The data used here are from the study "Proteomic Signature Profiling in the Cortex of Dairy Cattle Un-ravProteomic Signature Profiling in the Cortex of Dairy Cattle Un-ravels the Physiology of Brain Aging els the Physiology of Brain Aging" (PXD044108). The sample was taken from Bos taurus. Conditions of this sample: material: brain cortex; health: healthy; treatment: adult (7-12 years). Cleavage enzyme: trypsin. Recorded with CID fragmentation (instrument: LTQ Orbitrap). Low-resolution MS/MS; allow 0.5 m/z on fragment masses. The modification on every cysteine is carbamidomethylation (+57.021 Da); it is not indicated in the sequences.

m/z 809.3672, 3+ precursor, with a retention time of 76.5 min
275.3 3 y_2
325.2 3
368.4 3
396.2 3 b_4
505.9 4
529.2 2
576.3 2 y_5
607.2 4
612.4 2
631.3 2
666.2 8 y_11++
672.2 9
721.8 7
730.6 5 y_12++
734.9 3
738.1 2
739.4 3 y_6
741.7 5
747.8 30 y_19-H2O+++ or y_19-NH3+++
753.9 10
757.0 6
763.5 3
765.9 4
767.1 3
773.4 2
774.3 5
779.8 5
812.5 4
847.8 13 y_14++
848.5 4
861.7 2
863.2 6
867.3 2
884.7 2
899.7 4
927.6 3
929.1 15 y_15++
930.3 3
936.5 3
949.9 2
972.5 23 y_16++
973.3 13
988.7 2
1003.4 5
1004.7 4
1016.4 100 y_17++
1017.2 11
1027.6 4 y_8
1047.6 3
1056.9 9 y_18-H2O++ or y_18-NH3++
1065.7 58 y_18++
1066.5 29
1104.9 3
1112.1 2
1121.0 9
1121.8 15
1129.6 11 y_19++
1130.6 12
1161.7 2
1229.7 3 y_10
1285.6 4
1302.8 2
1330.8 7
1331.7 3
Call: APQVSSYAYETSDQCYTAEKK
Conf.: 99%
Other possibilities: none
Mods: only the fixed ones
Molecular formula: C104H156N26O39S
Calculated monoisotopic mass: 2425.0744 Da
Explained intensity: 54%
Species: Bos taurus
Observed mass: 2425.080 Da
Stretches of unproven order: A1-P2, A8-Y9, S12-D13, Q14-C15, T17-E19